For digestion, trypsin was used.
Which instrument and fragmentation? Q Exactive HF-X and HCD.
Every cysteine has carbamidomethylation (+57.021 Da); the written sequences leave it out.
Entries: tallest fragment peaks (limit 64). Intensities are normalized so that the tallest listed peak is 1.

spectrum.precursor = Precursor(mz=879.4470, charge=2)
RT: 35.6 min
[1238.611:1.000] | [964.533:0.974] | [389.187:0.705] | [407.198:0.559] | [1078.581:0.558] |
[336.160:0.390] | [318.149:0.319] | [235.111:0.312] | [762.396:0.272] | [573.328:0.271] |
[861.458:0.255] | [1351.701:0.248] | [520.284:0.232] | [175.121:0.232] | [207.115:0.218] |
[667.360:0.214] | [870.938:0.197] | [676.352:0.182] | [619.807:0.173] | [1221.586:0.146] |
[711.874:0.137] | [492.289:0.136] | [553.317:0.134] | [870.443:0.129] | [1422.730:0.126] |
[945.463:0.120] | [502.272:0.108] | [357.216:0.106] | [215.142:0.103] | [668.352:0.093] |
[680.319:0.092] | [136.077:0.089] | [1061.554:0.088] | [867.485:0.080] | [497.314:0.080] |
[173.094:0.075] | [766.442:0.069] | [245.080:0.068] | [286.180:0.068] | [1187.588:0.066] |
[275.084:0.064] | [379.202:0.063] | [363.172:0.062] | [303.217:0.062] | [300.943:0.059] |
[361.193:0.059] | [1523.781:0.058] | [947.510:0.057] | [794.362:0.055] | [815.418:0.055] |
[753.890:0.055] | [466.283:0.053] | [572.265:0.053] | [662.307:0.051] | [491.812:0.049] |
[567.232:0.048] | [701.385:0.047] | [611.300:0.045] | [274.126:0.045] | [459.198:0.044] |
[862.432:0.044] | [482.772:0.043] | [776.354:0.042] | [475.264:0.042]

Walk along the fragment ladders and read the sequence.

Precursor m/z 879.4470 at 2+ works out to 1756.879 Da neutral mass.

The y series goes from the C-terminus, and its starting value is water plus a proton (19.018):
y1 175.121: +156.103 = R
y2 303.217: +128.096 = K
y3 466.283: +163.066 = Y
y4 553.317: +87.034 = S
y5 667.360: +114.043 = N
y7 867.485: +200.125 = a gap (could be L/I + S, or T + V, in either order)
y8 964.533: +97.048 = P
y9 1078.581: +114.048 = N
y10 1238.611: +160.030 = C(+57.02)
y11 1351.701: +113.090 = L/I
y12 1422.730: +71.029 = A
y13 1523.781: +101.051 = T
Last y ion to whole peptide (MH+): 234.11 = a gap (could be A + Y, or F + S, or H + P, in either order)

b-ion series, N-terminus onward, starting at 1.007 (a proton):
b2 235.111: +234.104 = a gap (could be A + Y, or F + S, or H + P, in either order)
b3 336.160: +101.049 = T
b4 407.198: +71.038 = A
b5 520.284: +113.086 = L/I
b6 680.319: +160.035 = C(+57.02)
b7 794.362: +114.043 = N

So far the sequence reads [234.104]TALCNP[200.125]NSYKR, with masses in place of the unread parts. L is written for L/I.

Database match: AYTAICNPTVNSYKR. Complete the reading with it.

- AY: calculated 234.100, observed 234.104
- TV: calculated 200.116, observed 200.125
Peptide mass: 1756.857 Da (calculated).

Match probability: 99%
Ion assignments:
mz,ion
175.121,y1
303.217,y2
466.283,y3
553.317,y4
667.360,y5
867.485,y7
964.533,y8
482.772,y8++
1078.581,y9
1238.611,y10
619.807,y10++
1351.701,y11
676.352,y11++
1422.730,y12
711.874,y12++
1523.781,y13
762.396,y13++
235.111,b2
336.160,b3
407.198,b4
520.284,b5
680.319,b6
794.362,b7
947.510,y8-NH3
1061.554,y9-NH3
1221.586,y10-NH3
611.300,y10-NH3++
753.890,y13-NH3++
318.149,b3-H2O
389.187,b4-H2O
502.272,b5-H2O
662.307,b6-H2O
776.354,b7-H2O
207.115,a2
379.202,a4
492.289,a5
870.443,p-H2O++
870.938,p-NH3++
173.094,int TA
274.126,int IC
275.084,int CN
286.180,int TAI
136.077,immonium Y